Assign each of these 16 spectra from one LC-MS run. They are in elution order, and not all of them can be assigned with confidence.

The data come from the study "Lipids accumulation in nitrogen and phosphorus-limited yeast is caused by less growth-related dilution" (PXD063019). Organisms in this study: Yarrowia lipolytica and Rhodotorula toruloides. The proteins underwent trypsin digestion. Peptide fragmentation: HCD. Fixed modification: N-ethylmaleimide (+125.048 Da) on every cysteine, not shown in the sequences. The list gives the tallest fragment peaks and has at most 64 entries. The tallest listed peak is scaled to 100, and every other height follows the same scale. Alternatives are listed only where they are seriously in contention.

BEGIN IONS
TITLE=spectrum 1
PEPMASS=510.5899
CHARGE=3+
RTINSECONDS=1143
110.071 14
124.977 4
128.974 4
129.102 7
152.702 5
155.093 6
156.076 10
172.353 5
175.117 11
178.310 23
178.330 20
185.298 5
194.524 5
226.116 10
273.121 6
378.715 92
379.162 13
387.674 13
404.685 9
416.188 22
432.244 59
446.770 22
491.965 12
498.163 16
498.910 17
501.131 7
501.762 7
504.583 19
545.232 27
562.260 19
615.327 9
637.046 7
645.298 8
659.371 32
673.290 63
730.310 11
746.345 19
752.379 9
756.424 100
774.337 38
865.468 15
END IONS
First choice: RSGDEQTPGAVPSTK
Confidence: highly likely
Theoretical neutral mass: 1528.7481 Da | Intensity explained: 66% | Organism: Rhodotorula toruloides
Labelled peaks:
129.102  y1-H2O
226.116  internal PGA
273.121  b5++
378.715  y8++
379.162  b7-NH3++
387.674  b7++
416.188  b4
432.244  y4
504.583  precursor-H2O+++
545.232  b5
645.298  a6
659.371  y7
673.290  b6
746.345  a7
756.424  y8
774.337  b7

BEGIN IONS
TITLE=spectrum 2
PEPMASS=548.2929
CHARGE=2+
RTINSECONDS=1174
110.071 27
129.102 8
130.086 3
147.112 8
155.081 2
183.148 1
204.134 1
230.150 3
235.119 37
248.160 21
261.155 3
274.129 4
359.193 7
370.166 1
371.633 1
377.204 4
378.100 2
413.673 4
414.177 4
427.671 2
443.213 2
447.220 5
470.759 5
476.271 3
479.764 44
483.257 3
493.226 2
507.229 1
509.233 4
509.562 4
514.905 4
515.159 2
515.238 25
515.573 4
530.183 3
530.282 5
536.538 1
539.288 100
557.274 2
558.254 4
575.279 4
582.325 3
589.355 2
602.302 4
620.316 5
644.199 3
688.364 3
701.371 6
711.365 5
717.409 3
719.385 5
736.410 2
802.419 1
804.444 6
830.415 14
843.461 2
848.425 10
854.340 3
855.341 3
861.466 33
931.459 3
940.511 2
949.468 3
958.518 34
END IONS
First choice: HPGSGALVETK
Confidence: almost certain
Theoretical neutral mass: 1094.5720 Da | Intensity explained: 78%
Labelled peaks:
110.071  imm H
129.102  y1-H2O
130.086  y1-NH3
147.112  y1
155.081  internal PG
230.150  y2-H2O
235.119  b2
248.160  y2
274.129  b3-H2O
359.193  y3-H2O
377.204  y3
470.759  y10-H2O++
476.271  y4
479.764  y10++
483.257  internal PGSGAL
507.229  b6
539.288  precursor-H2O++
589.355  y5
602.302  b7-H2O
620.316  b7
701.371  b8-H2O
717.409  y7
719.385  b8
804.444  y8
830.415  b9-H2O
843.461  y9-H2O
848.425  b9
861.466  y9
931.459  b10-H2O
940.511  y10-H2O
949.468  b10
958.518  y10

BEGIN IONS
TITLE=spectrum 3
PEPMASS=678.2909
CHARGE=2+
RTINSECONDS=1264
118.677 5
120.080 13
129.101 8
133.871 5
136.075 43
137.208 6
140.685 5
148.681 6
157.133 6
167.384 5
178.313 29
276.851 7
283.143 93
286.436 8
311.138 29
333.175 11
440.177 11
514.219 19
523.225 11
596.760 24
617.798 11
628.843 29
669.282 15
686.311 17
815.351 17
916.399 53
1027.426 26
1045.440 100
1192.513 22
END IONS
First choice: YFETEDTHGEK
Confidence: almost certain
Theoretical neutral mass: 1354.5677 Da | Intensity explained: 81% | Organism: Rhodotorula toruloides
Labelled peaks:
120.080  imm F
129.101  y1-H2O
136.075  imm Y
283.143  a2
311.138  b2
333.175  y3
440.177  b3
514.219  y9-H2O++
523.225  y9++
596.760  y10++
669.282  precursor-H2O++
686.311  y6
815.351  y7
916.399  y8
1027.426  y9-H2O
1045.440  y9
1192.513  y10

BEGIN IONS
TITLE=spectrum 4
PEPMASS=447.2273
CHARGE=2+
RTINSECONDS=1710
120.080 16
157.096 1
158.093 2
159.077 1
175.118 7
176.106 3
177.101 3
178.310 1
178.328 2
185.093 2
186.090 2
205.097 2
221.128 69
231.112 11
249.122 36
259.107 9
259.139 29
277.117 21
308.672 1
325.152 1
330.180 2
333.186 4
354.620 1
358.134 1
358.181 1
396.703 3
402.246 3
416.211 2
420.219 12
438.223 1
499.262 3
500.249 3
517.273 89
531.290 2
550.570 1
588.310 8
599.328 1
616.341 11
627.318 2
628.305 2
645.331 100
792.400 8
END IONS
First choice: TFGGENIR
Confidence: almost certain
Theoretical neutral mass: 892.4403 Da | Intensity explained: 57%
Labelled peaks:
120.080  imm F
158.093  y1-NH3
175.118  y1
177.101  internal FG-CO
205.097  internal FG
221.128  a2
231.112  b2-H2O
249.122  b2
358.134  internal GGEN
396.703  y7++
402.246  y3
438.223  precursor-H2O++
531.290  y4
588.310  y5
627.318  y6-H2O
628.305  y6-NH3
645.331  y6
792.400  y7

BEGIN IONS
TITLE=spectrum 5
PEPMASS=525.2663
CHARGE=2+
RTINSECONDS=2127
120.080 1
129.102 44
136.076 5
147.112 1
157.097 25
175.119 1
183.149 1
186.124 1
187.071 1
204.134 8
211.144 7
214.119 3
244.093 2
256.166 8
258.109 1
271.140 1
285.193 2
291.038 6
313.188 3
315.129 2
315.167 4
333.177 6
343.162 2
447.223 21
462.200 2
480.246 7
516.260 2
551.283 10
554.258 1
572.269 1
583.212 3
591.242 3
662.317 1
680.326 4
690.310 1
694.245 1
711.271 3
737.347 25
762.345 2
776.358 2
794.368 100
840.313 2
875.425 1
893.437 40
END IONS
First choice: GVVGGEAFEGK
Confidence: almost certain
Theoretical neutral mass: 1048.5189 Da | Intensity explained: 89%
Labelled peaks:
120.080  imm F
129.102  a2
147.112  y1
157.097  b2
186.124  y2-H2O
187.071  internal GE
204.134  y2
214.119  internal VGG
244.093  internal GGE
256.166  b3
258.109  internal GEA
285.193  a4
313.188  b4
315.129  internal GGEA
315.167  y3-H2O
333.177  y3
343.162  internal VGGE
447.223  y9++
480.246  y4
516.260  precursor-H2O++
551.283  y5
662.317  y6-H2O
680.326  y6
737.347  y7
776.358  y8-H2O
794.368  y8
875.425  y9-H2O
893.437  y9

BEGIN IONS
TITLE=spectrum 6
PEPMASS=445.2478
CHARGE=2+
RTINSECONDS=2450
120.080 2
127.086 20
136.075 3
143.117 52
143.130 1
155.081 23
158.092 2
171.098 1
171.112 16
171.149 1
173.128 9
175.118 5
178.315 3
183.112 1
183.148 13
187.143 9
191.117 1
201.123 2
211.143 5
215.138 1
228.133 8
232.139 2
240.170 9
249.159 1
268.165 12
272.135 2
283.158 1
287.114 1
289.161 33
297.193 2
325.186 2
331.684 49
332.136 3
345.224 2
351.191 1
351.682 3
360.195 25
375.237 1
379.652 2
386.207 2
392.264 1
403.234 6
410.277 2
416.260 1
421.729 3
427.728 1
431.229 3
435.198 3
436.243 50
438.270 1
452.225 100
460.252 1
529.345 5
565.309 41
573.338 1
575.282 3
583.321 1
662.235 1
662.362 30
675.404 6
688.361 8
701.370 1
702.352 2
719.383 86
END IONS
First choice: GLGPIYGGR
Confidence: almost certain
Theoretical neutral mass: 888.4818 Da | Intensity explained: 86%
Labelled peaks:
127.086  internal GP-CO
136.075  imm Y
143.117  a2
155.081  internal GP
158.092  y1-NH3
171.112  b2
175.118  y1
183.148  internal PI-CO
211.143  internal PI
228.133  b3
232.139  y2
268.165  internal LGP
272.135  y3-NH3
283.158  y5++
289.161  y3
297.193  a4
325.186  b4
331.684  y6++
351.682  y7-NH3++
360.195  y7++
410.277  a5
431.229  internal GPIY
435.198  y4-NH3
436.243  precursor-H2O++
438.270  b5
452.225  y4
565.309  y5
583.321  b6-H2O
662.362  y6
702.352  y7-NH3
719.383  y7

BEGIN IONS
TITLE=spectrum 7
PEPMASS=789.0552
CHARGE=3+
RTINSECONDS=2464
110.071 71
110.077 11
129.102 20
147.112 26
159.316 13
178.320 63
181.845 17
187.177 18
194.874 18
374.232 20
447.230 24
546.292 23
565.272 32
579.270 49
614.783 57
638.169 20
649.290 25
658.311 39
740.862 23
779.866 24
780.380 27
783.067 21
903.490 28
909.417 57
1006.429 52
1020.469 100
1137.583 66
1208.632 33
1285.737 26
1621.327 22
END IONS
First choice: AYVDRDASAAHASFSNATLQAAK
Confidence: highly likely
Theoretical neutral mass: 2364.1458 Da | Intensity explained: 58%
Labelled peaks:
110.071  imm H
129.102  y1-H2O
147.112  y1
579.270  b11++
614.783  b12++
649.290  b13-H2O++
658.311  b13++
783.067  precursor-H2O+++
903.490  y9
909.417  b18-H2O++
1020.469  b10
1137.583  y11
1208.632  y12

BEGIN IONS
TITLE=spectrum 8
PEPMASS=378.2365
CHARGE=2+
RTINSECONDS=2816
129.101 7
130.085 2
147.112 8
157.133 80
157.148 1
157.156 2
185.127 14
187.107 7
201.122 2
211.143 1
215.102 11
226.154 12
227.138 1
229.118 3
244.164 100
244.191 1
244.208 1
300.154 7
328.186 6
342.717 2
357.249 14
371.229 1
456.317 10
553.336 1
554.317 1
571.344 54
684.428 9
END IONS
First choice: ALDVLPK
Confidence: almost certain
Theoretical neutral mass: 754.4589 Da | Intensity explained: 98%
Labelled peaks:
129.101  y1-H2O
130.085  y1-NH3
147.112  y1
157.133  a2
185.127  b2
187.107  internal DV-CO
201.122  internal LD-CO
211.143  internal LP
215.102  internal DV
226.154  y2-H2O
227.138  y2-NH3
229.118  internal LD
244.164  y2
300.154  b3
328.186  internal LDV
342.717  y6++
357.249  y3
456.317  y4
553.336  y5-H2O
554.317  y5-NH3
571.344  y5
684.428  y6

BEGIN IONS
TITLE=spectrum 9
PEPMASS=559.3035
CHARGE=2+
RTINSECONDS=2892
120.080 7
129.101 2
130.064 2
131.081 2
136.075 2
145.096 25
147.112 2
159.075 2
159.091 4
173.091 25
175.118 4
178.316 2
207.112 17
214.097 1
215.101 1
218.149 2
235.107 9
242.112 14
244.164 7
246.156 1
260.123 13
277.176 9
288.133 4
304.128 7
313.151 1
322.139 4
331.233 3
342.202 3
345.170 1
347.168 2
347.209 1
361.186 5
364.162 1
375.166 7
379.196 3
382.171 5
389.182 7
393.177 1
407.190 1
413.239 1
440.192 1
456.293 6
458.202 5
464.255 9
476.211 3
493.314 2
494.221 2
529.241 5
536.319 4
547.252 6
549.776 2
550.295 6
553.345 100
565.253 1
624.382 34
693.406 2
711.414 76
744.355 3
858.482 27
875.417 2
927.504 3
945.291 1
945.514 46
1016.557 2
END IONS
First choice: TASFSAPPLAR
Confidence: almost certain
Theoretical neutral mass: 1116.5928 Da | Intensity explained: 85% | Organism: Rhodotorula toruloides
Labelled peaks:
120.080  imm F
131.081  internal AS-CO
145.096  a2
159.075  internal AS
173.091  b2
175.118  y1
207.112  internal SF-CO
235.107  internal SF
242.112  b3-H2O
246.156  y2
260.123  b3
277.176  y5++
304.128  internal SFS-H2O
322.139  internal SFS
347.209  y7-H2O++
379.196  a4
389.182  b4-H2O
393.177  internal ASFS
407.190  b4
456.293  y4
464.255  y9-H2O++
476.211  b5-H2O
494.221  b5
536.319  y5-NH3
547.252  b6-H2O
550.295  precursor-H2O++
553.345  y5
624.382  y6
693.406  y7-H2O
711.414  y7
858.482  y8
927.504  y9-H2O
945.514  y9
1016.557  y10

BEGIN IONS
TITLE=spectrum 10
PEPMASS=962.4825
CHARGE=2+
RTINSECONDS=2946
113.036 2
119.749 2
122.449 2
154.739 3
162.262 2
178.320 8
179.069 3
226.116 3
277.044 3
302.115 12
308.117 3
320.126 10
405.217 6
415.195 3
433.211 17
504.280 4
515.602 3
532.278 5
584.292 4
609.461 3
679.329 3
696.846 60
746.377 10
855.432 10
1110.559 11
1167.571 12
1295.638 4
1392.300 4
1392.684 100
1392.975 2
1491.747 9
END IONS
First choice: TSMIVPQGPTGPPSGPSSAR
Confidence: highly likely
Theoretical neutral mass: 1922.9520 Da | Intensity explained: 86%
Labelled peaks:
226.116  internal PQ
302.115  b3-H2O
320.126  b3
405.217  a4
415.195  b4-H2O
433.211  b4
532.278  b5
584.292  y13++
696.846  y15++
746.377  y16++
855.432  y9
1110.559  y12
1167.571  y13
1295.638  y14
1392.684  y15
1491.747  y16

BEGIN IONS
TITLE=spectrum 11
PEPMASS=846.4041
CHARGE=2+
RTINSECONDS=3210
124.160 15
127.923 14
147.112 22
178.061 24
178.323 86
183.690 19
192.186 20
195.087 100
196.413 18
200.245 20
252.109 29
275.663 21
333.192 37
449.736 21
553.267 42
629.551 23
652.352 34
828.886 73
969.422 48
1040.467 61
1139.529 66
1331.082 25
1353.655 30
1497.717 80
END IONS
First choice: GHGSTIVATGTFDDWK
Confidence: almost certain
Theoretical neutral mass: 1690.7951 Da | Intensity explained: 59% | Organism: Rhodotorula toruloides
Labelled peaks:
147.112  y1
195.087  b2
252.109  b3
333.192  y2
553.267  b6
652.352  b7
969.422  y8
1040.467  y9
1139.529  y10
1353.655  y12
1497.717  y14

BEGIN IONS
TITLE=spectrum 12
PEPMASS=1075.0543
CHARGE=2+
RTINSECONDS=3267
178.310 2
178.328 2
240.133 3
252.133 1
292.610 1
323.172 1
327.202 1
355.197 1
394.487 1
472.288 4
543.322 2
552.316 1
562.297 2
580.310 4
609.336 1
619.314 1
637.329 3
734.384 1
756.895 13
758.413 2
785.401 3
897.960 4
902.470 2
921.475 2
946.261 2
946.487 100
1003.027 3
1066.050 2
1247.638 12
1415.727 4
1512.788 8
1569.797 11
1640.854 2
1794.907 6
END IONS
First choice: GSLPPGAGPPAPSAAYSQAPSIR
Confidence: almost certain
Theoretical neutral mass: 2148.0964 Da | Intensity explained: 96%
Labelled peaks:
240.133  b3-H2O
252.133  internal PPG
323.172  internal PPGA
327.202  a4
355.197  b4
472.288  y4
543.322  y5
552.316  a7
562.297  b7-H2O
580.310  b7
609.336  a8
619.314  b8-H2O
637.329  b8
734.384  b9
756.895  y15++
758.413  y7
785.401  y16++
897.960  y19++
902.470  b11
921.475  y8
946.487  y20++
1003.027  y21++
1066.050  precursor-H2O++
1247.638  y12
1415.727  y14
1512.788  y15
1569.797  y16
1640.854  y17
1794.907  y19

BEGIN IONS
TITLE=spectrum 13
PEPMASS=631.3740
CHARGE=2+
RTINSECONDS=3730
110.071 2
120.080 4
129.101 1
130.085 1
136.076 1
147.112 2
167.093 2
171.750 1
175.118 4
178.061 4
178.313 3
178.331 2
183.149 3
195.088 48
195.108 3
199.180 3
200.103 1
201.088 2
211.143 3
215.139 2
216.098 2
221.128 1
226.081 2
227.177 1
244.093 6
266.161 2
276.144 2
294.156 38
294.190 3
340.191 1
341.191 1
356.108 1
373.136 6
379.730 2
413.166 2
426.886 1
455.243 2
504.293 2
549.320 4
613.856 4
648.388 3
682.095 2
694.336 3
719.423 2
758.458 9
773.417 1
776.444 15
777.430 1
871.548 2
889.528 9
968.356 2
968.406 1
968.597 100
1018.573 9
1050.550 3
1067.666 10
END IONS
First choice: GHVPLPPLIYR
Confidence: almost certain
Theoretical neutral mass: 1260.7343 Da | Intensity explained: 67% | Organism: Rhodotorula toruloides
Labelled peaks:
110.071  imm H
136.076  imm Y
167.093  a2
175.118  y1
183.149  internal PL-CO
195.088  b2
199.180  internal LI-CO
211.143  internal PL
227.177  internal LI
266.161  a3
276.144  b3-H2O
294.156  b3
379.730  y6++
504.293  b5
758.458  y6
871.548  y7
968.597  y8
1067.666  y9

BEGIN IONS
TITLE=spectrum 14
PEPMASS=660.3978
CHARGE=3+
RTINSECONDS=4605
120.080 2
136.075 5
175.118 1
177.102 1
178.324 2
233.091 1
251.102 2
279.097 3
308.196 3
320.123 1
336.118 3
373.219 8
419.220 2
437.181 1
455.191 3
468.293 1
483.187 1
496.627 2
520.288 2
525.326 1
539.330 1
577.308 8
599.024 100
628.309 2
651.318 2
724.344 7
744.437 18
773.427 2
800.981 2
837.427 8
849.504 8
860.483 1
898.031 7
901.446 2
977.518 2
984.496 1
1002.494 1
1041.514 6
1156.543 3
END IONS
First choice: LAPPIPVVDAAPIVTPPRR
Confidence: highly likely
Theoretical neutral mass: 1978.1728 Da | Intensity explained: 62% | Organism: Rhodotorula toruloides
Labelled peaks:
175.118  y1
468.293  y8++
525.326  y4
539.330  y10++
599.024  y17+++
744.437  y14++
800.981  y15++
849.504  y16++
898.031  y17++
Likely also present: YDGFLM[Oxidation]GFPTR/2 at m/z 660.31, with b2 279.097, b3 336.118, y3 373.219, b4 483.187, y4 520.288, y5 577.308, y6 724.344, y7 837.427, y8 984.496, y9 1041.514, y10 1156.543

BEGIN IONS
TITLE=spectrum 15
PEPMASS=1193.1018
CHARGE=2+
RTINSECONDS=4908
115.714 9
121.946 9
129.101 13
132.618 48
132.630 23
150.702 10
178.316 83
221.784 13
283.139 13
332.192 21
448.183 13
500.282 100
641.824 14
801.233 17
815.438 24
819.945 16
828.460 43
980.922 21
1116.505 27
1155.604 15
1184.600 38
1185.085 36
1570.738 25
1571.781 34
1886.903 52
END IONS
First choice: [Gln->pyro-Glu]-QQFQTDQTRPFPLPFAPANAK
Confidence: about even
Labelled peaks:
129.101  y1-H2O
283.139  internal PAN
332.192  y3
500.282  y5
815.438  y8
1116.505  b9

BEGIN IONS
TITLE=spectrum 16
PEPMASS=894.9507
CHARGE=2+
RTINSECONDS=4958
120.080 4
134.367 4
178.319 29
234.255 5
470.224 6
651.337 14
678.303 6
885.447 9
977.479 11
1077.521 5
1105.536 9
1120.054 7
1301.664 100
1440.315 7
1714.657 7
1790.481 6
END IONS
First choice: EASSLPVQSIVCQFR
Confidence: highly likely
Theoretical neutral mass: 1787.8876 Da | Intensity explained: 66%
Labelled peaks:
120.080  imm F
470.224  b5-H2O
651.337  y10++
678.303  y4
977.479  y7
1105.536  y8
1301.664  y10